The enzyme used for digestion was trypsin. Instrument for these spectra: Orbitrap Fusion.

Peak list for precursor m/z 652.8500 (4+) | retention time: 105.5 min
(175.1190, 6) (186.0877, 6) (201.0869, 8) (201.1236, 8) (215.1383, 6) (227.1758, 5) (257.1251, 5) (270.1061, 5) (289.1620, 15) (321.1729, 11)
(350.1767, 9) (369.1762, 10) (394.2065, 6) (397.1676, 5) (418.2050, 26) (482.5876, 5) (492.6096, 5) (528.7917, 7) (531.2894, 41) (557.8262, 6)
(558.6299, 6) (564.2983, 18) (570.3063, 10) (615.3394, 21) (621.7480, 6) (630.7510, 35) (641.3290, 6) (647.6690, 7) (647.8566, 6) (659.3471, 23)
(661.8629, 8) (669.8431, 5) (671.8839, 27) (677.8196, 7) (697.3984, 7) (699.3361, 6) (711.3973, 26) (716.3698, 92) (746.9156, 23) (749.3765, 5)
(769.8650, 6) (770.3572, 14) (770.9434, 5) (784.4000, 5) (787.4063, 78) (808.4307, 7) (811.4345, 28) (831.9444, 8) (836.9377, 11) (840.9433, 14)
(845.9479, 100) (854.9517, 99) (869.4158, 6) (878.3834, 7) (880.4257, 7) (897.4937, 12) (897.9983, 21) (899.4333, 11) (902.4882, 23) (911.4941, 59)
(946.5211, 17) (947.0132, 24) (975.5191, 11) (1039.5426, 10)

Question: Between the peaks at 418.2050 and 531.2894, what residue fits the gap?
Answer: The two peaks differ by 113.0844; this matches leucine or isoleucine (L/I), residue mass 113.0841.

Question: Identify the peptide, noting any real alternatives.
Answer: EIKRPDRDAQLVAESIAGQLENR (99%)

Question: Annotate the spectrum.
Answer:
y1+	175.1190
int GQ	186.0877
int AE	201.0869
int SI	201.1236
a2+	215.1383
int AGQ	257.1251
y2+	289.1620
y5-H2O++	321.1729
y6-NH3++	350.1767
y7++	394.2065
y3+	418.2050
y4+	531.2894
b15+++	570.3063
y5+	659.3471
b11++	661.8629
y6-NH3+	699.3361
b12++	711.3973
y6+	716.3698
b13++	746.9156
y7+	787.4063
b14++	811.4345
b15-H2O++	845.9479
b15++	854.9517
b16-H2O++	902.4882
b16++	911.4941
b17++	947.0132
b18++	975.5191

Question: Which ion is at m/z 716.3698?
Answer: m/z: 716.3698 | Ion: y6+ | Description: the last 6 residues (GQLENR), charge 1+

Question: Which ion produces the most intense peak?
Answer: The identity of the m/z 845.9479 peak is b15-H2O++: the first 15 residues (EIKRPDRDAQLVAES), charge 2+ after loss of water.

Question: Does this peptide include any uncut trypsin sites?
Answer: 2, after K3 and R7.